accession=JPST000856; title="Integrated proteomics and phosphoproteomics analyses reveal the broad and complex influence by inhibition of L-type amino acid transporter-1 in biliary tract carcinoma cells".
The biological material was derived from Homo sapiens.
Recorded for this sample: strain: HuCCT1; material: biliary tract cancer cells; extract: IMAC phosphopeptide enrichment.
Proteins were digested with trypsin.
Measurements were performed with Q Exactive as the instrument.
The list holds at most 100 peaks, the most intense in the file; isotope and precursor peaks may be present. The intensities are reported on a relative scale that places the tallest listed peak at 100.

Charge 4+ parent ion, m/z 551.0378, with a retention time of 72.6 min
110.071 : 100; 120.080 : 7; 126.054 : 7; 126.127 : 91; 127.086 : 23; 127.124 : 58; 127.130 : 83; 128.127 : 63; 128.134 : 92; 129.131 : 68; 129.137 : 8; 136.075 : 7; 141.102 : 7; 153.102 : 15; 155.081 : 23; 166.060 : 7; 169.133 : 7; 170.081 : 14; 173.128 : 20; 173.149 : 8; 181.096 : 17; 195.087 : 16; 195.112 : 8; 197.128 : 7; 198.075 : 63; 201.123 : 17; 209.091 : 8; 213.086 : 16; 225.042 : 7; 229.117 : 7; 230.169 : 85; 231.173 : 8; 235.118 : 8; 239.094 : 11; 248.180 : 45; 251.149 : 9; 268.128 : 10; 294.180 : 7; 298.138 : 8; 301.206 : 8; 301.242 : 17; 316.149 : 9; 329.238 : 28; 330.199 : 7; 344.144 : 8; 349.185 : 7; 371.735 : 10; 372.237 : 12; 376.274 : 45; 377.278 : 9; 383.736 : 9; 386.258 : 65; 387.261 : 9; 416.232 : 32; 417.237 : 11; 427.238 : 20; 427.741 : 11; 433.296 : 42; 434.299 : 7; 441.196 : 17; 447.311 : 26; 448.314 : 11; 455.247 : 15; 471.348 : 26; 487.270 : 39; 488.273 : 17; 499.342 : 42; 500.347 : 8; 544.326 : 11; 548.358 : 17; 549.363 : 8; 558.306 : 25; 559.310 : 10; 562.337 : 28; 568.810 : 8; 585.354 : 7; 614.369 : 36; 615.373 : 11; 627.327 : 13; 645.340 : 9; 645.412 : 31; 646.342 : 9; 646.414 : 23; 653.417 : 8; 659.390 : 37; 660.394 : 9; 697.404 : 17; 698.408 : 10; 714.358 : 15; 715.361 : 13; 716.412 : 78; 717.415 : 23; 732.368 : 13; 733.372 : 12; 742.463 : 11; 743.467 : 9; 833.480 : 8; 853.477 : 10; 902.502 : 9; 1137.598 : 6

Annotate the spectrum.
y_1 376.274
y_2 433.296
y_3 562.337
y_4 659.390
y_4++ 330.199
y_5 716.412
y_6 853.477
y_6++ 427.238
b_1 329.238
b_2 386.258
b_3 499.342
b_4 614.369
y_3-H2O 544.326
b_5-H3PO4 697.404
b_9-H3PO4 1137.598
a_1 301.242
a_3 471.348
int DID 344.144
int PDID 441.196
immonium H 110.071
cleaved tag 230.169
tag reporter 126.127
tag reporter 127.124
tag reporter 127.130
tag reporter 128.127
tag reporter 128.134
tag reporter 129.131
tag reporter 129.137
cleaved tag isotope 231.173
y_1 isotope 377.278
b_2 isotope 387.261
y_6++ isotope 427.741
y_2 isotope 434.299
b_3 isotope 500.347
b_4 isotope 615.373
y_4 isotope 660.394
b_5-H3PO4 isotope 698.408
y_5 isotope 717.415

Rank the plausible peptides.
(tmt)-VGIDT(ph)PDIDIHGPEGK(tmt)
Estimated probability: 99%